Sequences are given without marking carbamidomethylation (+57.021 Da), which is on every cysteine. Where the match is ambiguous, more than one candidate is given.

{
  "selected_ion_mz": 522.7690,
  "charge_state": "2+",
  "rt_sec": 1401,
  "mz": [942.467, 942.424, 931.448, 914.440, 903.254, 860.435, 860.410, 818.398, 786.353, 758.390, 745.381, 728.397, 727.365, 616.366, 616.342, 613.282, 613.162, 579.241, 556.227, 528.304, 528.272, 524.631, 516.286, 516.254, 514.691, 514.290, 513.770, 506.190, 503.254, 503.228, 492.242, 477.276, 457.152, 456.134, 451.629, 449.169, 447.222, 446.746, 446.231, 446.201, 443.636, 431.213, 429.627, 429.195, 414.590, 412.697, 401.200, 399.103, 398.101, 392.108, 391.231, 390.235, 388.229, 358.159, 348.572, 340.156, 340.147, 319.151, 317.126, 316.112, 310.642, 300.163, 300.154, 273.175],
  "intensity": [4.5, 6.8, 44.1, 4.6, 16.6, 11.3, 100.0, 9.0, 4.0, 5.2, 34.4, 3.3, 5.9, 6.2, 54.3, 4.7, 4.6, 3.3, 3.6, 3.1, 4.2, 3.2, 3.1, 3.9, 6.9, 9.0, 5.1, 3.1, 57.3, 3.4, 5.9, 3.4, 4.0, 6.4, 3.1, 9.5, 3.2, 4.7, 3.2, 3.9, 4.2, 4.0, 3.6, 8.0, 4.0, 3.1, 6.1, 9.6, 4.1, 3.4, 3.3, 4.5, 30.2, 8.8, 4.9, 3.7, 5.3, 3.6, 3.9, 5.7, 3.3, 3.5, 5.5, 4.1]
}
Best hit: LADQ(deam)LDAAAR
Assignment confidence: 99%
Modifications: deamidation on Q4
Monoisotopic mass: 1043.5247 Da
Precursor mass error: -1.2 ppm
Share of listed intensity explained: 60%
Protein: Small heat shock protein (CCNA_02341, A0A0H3CAF1)
Taxon: Caulobacter vibrioides
Precursor neutral mass: 1043.523 Da
Peak assignments:
388.229 y4
503.254 y5 +D
616.342 y6 +L
745.381 y7 +Q(deam)
860.410 y8 +D
931.448 y9 +A
300.154 b3 +LAD
429.195 b4 +Q(deam)
300.163 y3-NH3
727.365 y7-H2O
401.200 a4
513.770 precursor-H2O 2+
316.112 int(ADQ(deam))
358.159 int(DQ(deam)L)

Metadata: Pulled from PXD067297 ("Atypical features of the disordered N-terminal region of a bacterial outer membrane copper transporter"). The sample originates from Caulobacter vibrioides NA1000. Sample conditions: strain: NA1000; medium: PYE. The enzyme used for digestion was trypsin. The instrument in this experiment was timsTOF Pro.